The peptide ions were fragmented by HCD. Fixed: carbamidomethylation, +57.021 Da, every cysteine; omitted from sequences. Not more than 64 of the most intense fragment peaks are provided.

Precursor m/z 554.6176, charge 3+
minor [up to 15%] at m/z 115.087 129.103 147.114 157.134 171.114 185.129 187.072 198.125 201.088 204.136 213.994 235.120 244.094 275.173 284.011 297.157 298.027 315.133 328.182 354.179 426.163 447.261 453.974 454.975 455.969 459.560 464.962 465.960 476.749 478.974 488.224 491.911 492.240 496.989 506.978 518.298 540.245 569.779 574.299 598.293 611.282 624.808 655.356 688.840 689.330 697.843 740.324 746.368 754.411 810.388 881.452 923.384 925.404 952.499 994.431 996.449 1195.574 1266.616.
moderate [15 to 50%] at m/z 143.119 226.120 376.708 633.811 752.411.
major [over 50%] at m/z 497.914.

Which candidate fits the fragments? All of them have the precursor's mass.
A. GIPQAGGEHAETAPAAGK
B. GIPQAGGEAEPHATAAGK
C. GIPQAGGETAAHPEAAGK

GIPQAGGEAEPHATAAGK (B). In terms of matched b and y ions, the counts are 13 for A, 20 for B and 13 for C.

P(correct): 0.99
Fragment matches: 147.114 is y1, 204.136 is y2, 275.173 is y3, 447.261 is y5, 518.298 is y6, 655.356 is y7, 328.182 is y7++, 752.411 is y8, 376.708 is y8++, 881.452 is y9, 952.499 is y10, 476.749 is y10++, 569.779 is y12++, 1195.574 is y13, 598.293 is y13++, 1266.616 is y14, 633.811 is y14++, 697.843 is y15++, 746.368 is y16++, 497.914 is y16+++, 171.114 is b2, 129.103 is y1-H2O, 624.808 is y14-H2O++, 688.840 is y15-H2O++, 689.330 is y15-NH3++, 143.119 is a2, 187.072 is internal GE, 198.125 is internal PQ-CO, 201.088 is internal EA, 226.120 is internal PQ, 235.120 is internal PH, 244.094 is internal GGE, 297.157 is internal PQA, 315.133 is internal AGGE, 354.179 is internal PQAG, 540.245 is internal PQAGGE